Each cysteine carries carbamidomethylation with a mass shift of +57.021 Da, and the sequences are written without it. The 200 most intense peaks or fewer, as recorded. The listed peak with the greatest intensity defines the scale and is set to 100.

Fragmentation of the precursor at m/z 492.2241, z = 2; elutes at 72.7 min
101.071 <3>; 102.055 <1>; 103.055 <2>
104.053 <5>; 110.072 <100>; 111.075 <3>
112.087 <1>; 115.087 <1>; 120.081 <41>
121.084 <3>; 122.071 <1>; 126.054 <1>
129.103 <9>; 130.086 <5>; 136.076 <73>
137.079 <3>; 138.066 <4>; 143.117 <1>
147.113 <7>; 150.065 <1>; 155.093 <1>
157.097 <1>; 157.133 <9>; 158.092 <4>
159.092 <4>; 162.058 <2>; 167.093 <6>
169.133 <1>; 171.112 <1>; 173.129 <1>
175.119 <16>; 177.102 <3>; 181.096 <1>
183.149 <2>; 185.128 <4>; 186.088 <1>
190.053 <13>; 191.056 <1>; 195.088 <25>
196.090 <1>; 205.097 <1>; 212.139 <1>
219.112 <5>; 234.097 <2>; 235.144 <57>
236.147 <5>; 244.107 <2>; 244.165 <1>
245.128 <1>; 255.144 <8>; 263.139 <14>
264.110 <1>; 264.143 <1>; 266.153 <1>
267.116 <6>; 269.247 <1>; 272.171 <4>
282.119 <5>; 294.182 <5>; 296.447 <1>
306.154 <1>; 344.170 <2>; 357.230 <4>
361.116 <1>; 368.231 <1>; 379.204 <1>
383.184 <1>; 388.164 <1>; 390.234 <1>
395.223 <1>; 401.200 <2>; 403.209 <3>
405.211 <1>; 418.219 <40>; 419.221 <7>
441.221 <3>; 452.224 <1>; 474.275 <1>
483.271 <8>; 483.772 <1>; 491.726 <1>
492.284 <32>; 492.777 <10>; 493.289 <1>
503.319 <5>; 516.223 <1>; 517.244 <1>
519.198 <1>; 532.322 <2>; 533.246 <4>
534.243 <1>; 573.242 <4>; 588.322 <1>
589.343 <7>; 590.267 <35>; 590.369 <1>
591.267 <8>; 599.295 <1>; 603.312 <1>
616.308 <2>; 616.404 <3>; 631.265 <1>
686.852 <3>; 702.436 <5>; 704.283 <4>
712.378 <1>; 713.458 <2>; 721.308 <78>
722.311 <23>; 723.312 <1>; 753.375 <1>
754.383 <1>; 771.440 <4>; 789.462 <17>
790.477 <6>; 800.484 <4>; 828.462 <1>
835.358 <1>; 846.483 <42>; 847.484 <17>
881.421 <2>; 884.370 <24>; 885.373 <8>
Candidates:
1. VYMGDGWR | secure, 99%
Molecular formula: C44H62N12O12S | Theoretical neutral mass: 982.4331 Da | Error: +0.6 ppm | Explained intensity: 46% | Order not shown by the fragments: G6-W7
Matched peaks: immonium M at 104.053; immonium R-NH3 at 112.087; immonium Y at 136.076; immonium Y isotope at 137.079; y1-NH3 at 158.092; immonium W at 159.092; y1 at 175.119; a2 at 235.144; a2 isotope at 236.147; int(GW) at 244.107; b2-H2O at 245.128; b2 at 263.139; b2 isotope at 264.143; y2-NH3 at 344.170; int(MGDG) at 361.116; y3 at 418.219; y3 isotope at 419.221; y4-NH3 at 516.223; y4 at 533.246; y5-NH3 at 573.242; y5 at 590.267; y5 isotope at 591.267; y6-NH3 at 704.283; y6 at 721.308; y6 isotope at 722.311; y6 2nd isotope at 723.312; y7 at 884.370; y7 isotope at 885.373
Probable second peptide in the scan: HGSLGFLPR/2 at m/z 492.27, with b2 at 195.088; y2 at 272.171; b3 at 282.119; b5 at 452.224; y4 at 532.322; y5 at 589.343; b6 at 599.295; b7 at 712.378; y7 at 789.462; y8 at 846.483

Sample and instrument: Cleavage enzyme: trypsin. These spectra were measured on Q Exactive.